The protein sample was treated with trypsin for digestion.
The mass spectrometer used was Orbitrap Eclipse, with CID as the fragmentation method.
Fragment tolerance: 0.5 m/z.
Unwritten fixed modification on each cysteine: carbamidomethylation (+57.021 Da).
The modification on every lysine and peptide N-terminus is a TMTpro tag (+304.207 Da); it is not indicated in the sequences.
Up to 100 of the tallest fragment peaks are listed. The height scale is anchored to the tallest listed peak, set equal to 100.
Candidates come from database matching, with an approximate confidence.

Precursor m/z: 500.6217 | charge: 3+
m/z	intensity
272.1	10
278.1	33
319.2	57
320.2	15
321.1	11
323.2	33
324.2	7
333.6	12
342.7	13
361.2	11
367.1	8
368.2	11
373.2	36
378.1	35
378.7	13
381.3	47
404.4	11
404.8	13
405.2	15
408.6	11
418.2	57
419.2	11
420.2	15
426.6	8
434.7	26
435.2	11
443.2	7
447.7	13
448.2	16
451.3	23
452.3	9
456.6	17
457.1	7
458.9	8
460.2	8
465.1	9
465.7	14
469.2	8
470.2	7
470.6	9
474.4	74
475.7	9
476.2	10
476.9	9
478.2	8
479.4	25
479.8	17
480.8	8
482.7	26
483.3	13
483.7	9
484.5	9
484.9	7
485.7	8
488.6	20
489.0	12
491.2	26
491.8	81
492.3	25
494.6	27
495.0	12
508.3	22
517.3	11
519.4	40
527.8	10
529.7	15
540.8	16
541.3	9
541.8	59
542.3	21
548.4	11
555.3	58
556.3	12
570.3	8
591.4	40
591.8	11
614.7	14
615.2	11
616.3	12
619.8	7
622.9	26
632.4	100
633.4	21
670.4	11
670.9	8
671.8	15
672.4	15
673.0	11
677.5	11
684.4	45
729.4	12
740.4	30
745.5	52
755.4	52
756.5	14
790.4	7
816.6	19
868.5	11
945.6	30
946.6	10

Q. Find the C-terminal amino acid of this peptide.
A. R = arginine.

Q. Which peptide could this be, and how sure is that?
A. DVLLAEHVGSR
Est. probability: 0.99

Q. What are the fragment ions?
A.
* 278.1 = y5(2+)
* 319.2 = y3
* 342.7 = y6(2+)
* 378.1 = y7(2+)
* 418.2 = y4
* 419.2 = y4 isotope
* 420.2 = b1
* 491.8 = y9(2+)
* 519.4 = b2
* 540.8 = y10(2+)
* 541.8 = b7(2+)
* 555.3 = y5
* 556.3 = y5 isotope
* 591.4 = b8(2+)
* 619.8 = b9(2+)
* 632.4 = b3
* 633.4 = b3 isotope
* 684.4 = y6
* 745.5 = b4
* 755.4 = y7
* 756.5 = y7 isotope
* 816.6 = b5
* 868.5 = y8
* 945.6 = b6
* 946.6 = b6 isotope

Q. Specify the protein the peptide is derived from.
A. Dihydroorotase (pyrC, A0ABY3WT41), residues 215 to 225.